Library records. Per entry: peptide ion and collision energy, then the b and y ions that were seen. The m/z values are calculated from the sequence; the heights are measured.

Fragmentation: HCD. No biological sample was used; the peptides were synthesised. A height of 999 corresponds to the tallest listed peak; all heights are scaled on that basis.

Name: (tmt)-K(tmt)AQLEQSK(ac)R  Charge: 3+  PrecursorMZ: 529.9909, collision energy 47
175.119 999 y_1
294.218 170 b_1++
329.736 130 b_2++
345.224 160 y_2
393.766 659 b_3++
432.257 120 y_3
450.308 210 b_4++
514.829 470 b_5++
560.315 370 y_4
578.858 260 b_6++
587.428 70 b_1
622.374 200 b_7++
689.358 240 y_5
707.427 140 b_8++
802.442 150 y_6
930.500 70 y_7
1001.537 280 y_8

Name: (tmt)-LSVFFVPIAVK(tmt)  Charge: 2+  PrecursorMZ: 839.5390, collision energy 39
343.254 360 b_1
376.276 599 y_1
430.286 490 b_2
475.344 260 y_2
529.355 440 b_3
546.381 350 y_3
659.465 60 y_4
676.423 629 b_4
756.518 999 y_5
823.492 769 b_5
855.586 140 y_6
922.560 440 b_6
1002.655 100 y_7
1132.697 50 b_8
1149.723 80 y_8
1203.734 30 b_9
1302.802 20 b_10
1335.824 40 y_10

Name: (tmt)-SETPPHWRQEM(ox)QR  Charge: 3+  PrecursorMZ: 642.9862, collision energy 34
175.119 603 y_1
303.178 125 y_2
317.202 104 b_1
432.211 21 y_6++
439.732 166 b_6++
446.245 395 b_2
450.213 83 y_3
547.292 999 b_3
610.822 354 b_8++
674.852 62 b_9++
707.314 42 y_5
739.373 291 b_10++
812.891 42 b_11++
876.920 62 b_12++
878.457 166 b_6
1064.536 62 b_7

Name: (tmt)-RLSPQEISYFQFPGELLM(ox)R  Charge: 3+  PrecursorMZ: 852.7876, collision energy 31
175.119 30 y_1
322.154 10 y_2
406.253 20 b_5++
416.223 160 y_7++
435.238 20 y_3
470.774 190 b_6++
489.758 50 y_8++
527.316 150 b_7++
548.323 40 y_4
570.832 260 b_8++
586.387 20 b_3
652.364 250 b_9++
677.365 10 y_5
725.898 260 b_10++
789.927 659 b_11++
811.499 10 b_5
831.439 999 y_7
863.462 320 b_12++
940.541 80 b_6
978.508 180 y_8
1005.020 30 b_15++
1053.625 50 b_7
1061.562 20 b_16++
1106.566 110 y_9
1118.104 10 b_17++
1140.657 70 b_8
1191.622 20 b_18++
1253.635 80 y_10
1303.721 70 b_9
1416.698 30 y_11
1450.789 50 b_10
1503.730 30 y_12
1578.848 50 b_11
1725.916 30 b_12

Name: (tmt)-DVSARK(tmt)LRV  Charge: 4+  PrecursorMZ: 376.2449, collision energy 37
118.086 10 y_1
274.187 30 y_2
345.197 999 b_1
353.571 569 y_7+++
372.569 30 b_6+++
372.768 90 y_4++
379.722 40 b_5++
386.594 210 y_8+++
387.271 100 y_3
444.266 270 b_2
462.298 10 b_8+++
486.337 20 y_6++
529.853 40 y_7++
531.298 100 b_3
558.351 10 b_6++
602.335 20 b_4

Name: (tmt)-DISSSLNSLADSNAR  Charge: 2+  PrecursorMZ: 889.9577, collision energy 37
175.119 450 y_1
246.156 100 y_2
345.197 769 b_1
360.199 50 y_3
447.231 999 y_4
458.281 250 b_2
545.313 170 b_3
562.258 70 y_5
632.345 120 b_4
633.295 70 y_6
719.377 250 b_5
746.379 60 y_7
832.461 160 b_6
833.411 110 y_8
946.504 170 b_7
947.454 130 y_9
1033.536 150 b_8
1060.538 60 y_10
1146.620 60 b_9
1147.570 100 y_11
1217.657 60 b_10
1234.602 100 y_12
1321.634 190 y_13
1332.684 120 b_11
1419.716 20 b_12
1434.718 200 y_14
1533.759 30 b_13
1604.797 70 b_14

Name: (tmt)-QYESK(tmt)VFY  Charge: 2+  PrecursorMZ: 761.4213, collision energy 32
358.229 450 b_1
521.292 160 b_2
547.816 659 b_5++
597.350 999 b_6++
650.335 320 b_3
670.884 999 b_7++
737.367 170 b_4
785.476 70 y_4
872.508 430 y_5
1001.551 260 y_6
1164.614 619 y_7
1193.693 80 b_6

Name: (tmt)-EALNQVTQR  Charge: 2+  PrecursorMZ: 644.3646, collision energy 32
175.119 490 y_1
303.178 90 y_2
359.213 480 b_1
404.225 140 y_3
430.250 370 b_2
503.294 90 y_4
543.334 410 b_3
631.352 130 y_5
657.377 440 b_4
745.395 290 y_6
785.435 999 b_5
858.479 300 y_7
884.504 659 b_6
929.516 849 y_8
985.552 310 b_7
1113.610 270 b_8

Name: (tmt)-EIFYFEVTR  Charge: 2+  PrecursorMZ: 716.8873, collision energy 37
175.119 509 y_1
276.167 90 y_2
359.213 699 b_1
375.235 320 y_3
472.297 410 b_2
504.278 70 y_4
619.365 739 b_3
651.346 120 y_5
782.429 999 b_4
814.409 270 y_6
929.497 539 b_5
961.478 539 y_7
1058.540 949 b_6
1074.562 609 y_8
1157.608 170 b_7
1258.656 160 b_8

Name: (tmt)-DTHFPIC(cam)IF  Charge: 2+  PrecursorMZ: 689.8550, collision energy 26
279.170 40 y_2
345.197 30 b_1
365.690 150 b_4++
414.216 100 b_5++
439.201 120 y_3
446.245 20 b_2
470.758 320 b_6++
550.773 999 b_7++
583.304 260 b_3
607.315 470 b_8++
649.338 280 y_5
730.372 759 b_4
796.406 80 y_6
827.425 20 b_5
940.509 230 b_6
1034.513 10 y_8
1100.540 50 b_7

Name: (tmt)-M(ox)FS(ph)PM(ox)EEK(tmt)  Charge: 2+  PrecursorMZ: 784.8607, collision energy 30
376.276 370 y_1
377.206 330 b_1
505.318 250 y_2
524.274 130 b_2
634.361 150 y_3
691.272 40 b_3
878.449 999 y_5
1045.447 30 y_6
1064.403 40 b_6
1192.516 40 y_7
1193.446 80 b_7

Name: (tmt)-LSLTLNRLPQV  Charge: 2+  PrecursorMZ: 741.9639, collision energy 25
343.198 999 y_3
343.254 729 b_1
430.286 250 b_2
456.282 100 y_4
514.327 290 b_7++
543.370 280 b_3
570.869 659 b_8++
619.395 150 b_9++
644.418 180 b_4
683.424 749 b_10++
726.426 180 y_6
757.502 180 b_5
839.510 120 y_7
940.557 180 y_8
1053.641 150 y_9
1140.674 719 y_10